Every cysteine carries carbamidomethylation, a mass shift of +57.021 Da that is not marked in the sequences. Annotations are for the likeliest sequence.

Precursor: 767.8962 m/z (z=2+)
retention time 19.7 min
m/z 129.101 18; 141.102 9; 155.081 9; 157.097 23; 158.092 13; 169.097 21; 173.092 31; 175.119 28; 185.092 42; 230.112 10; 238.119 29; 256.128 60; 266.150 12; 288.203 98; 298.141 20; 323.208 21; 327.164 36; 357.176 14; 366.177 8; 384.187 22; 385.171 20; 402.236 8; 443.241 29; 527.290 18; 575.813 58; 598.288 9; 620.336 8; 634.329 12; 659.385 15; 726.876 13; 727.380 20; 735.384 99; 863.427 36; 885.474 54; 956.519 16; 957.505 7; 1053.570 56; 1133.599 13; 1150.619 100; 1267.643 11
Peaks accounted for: 175.119 [y1] | 288.203 [y2] | 659.385 [y5] | 885.474 [y7] | 443.241 [y7++] | 956.519 [y8] | 1053.570 [y9] | 527.290 [y9++] | 1150.619 [y10] | 575.813 [y10++] | 185.092 [b2] | 256.128 [b3] | 385.171 [b4] | 158.092 [y1-NH3] | 1133.599 [y10-NH3] | 238.119 [b3-H2O] | 157.097 [a2] | 357.176 [a4] | 141.102 [internal-PA-CO] | 169.097 [internal-PA] | 266.150 [internal-PPA] | 298.141 [internal-PAE] | 620.336 [internal-PPAPEK]
Rank 1: SPAEPPAPEKQDLR (almost certain)
Modified residues: none | Molecular formula: C66H107N19O23 | Share of listed intensity explained: 67% | Bonds covered: 9 of 13 | Order not fixed by the main ion series: S1-P2, P8-E9, K10-D12

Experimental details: Sample details: run type: standard. Fragmented by HCD. Source: synthetic peptides.